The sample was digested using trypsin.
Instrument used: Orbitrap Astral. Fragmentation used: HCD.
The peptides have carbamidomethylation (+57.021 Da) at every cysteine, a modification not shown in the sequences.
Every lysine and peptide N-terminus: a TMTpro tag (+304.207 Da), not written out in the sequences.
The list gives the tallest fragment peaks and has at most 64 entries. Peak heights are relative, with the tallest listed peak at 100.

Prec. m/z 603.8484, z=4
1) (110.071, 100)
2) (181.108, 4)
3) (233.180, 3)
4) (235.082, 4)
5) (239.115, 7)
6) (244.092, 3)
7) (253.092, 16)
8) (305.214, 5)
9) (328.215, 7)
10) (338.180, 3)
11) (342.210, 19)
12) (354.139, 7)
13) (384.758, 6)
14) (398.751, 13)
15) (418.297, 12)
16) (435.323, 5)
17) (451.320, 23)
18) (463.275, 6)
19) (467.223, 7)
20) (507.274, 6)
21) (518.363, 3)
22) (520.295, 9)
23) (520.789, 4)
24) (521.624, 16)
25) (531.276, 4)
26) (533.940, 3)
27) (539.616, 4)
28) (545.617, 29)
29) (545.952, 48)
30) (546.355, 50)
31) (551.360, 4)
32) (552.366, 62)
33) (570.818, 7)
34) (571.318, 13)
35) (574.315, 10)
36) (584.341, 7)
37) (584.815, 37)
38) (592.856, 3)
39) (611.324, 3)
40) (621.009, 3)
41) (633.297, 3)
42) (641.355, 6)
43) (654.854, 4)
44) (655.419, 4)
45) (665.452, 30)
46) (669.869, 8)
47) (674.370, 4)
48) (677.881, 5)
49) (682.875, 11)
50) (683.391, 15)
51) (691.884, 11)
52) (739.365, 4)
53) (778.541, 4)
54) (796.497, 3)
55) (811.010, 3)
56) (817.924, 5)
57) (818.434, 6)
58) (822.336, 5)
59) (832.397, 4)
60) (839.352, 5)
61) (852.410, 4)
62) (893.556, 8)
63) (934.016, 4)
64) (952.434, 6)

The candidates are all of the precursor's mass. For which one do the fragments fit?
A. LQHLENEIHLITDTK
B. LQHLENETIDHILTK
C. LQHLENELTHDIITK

Result: C, LQHLENELTHDIITK.

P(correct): 0.99
Peaks accounted for: {"110.071": "imm. H", "552.366": "y2", "546.355": "b2", "545.952": "b11 3+ 13C", "584.815": "b7 2+", "665.452": "y3", "545.617": "b11 3+", "451.320": "y1", "342.210": "b3 2+", "253.092": "internal HD", "398.751": "b4 2+", "418.297": "b1", "682.875": "b9-H2O 2+", "691.884": "b9 2+", "520.295": "b6 2+", "893.556": "y5", "467.223": "internal LTHD", "354.139": "internal THD", "239.115": "internal TH", "507.274": "b10 3+", "641.355": "b8 2+", "463.275": "b5 2+", "305.214": "cleaved tag", "817.924": "b11 2+", "655.419": "a3", "778.541": "y4", "934.016": "y13 2+", "518.363": "a2", "621.009": "b13 3+", "244.092": "internal EN", "796.497": "b4"}